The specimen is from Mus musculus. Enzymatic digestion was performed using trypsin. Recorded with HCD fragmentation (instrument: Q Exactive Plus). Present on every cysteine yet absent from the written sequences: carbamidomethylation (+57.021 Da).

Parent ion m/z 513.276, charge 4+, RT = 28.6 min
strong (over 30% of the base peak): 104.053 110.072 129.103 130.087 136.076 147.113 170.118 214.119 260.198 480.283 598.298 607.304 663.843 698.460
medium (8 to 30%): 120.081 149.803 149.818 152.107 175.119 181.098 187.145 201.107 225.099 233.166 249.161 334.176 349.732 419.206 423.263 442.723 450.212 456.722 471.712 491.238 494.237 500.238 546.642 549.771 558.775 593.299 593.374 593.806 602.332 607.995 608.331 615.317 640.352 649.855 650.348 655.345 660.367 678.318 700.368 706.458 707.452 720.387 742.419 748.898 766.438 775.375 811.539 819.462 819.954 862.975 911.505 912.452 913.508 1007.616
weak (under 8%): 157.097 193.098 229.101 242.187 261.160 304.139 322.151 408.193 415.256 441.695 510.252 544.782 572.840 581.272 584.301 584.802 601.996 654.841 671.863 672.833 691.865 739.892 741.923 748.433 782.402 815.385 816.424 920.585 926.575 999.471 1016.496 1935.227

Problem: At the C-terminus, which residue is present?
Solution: The residue is lysine (K).

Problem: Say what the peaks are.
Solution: imm M 104.05 | imm H 110.07 | y1-H2O 129.10 | y1-NH3 130.09 | imm Y 136.08 | y1 147.11 | a2 201.11 | b2 229.10 | y2-H2O 242.19 | y2 260.20 | internal PSH-H2O 304.14 | internal PSH 322.15 | internal LGY 334.18 | internal SK[hydroxyisobutyryl]L 415.26 | internal PPSH 419.21 | y3 423.26 | internal PSHQ 450.21 | y4 480.28 | internal HQLD 494.24 | y13+++ 546.64 | y9++ 572.84 | y5 593.37 | y15+++ 608.00 | y15+++ iso1 608.33 | y16+++ 640.35 | y6 706.46 | y12-H2O++ 741.92 | y12-NH3++ 742.42 | y13++ 819.46 | y14++ 862.98 | y15++ 911.51 | y7 920.59 | y8 1007.62

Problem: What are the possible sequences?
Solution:
  MPPSHQLDHSK[hydroxyisobutyryl]LLGYLK (highly likely, 90%)

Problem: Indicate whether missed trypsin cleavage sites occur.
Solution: Missed sites: 0.

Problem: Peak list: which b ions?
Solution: b2.

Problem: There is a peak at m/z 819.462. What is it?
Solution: The annotation at m/z 819.462 is y13++, which stands for the last 13 residues (HQLDHSKLLGYLK), charge 2+.

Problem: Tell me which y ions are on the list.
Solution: y1, y2, y3, y4, y5, y6, y7, y8, y9, y13, y14, y15 and y16.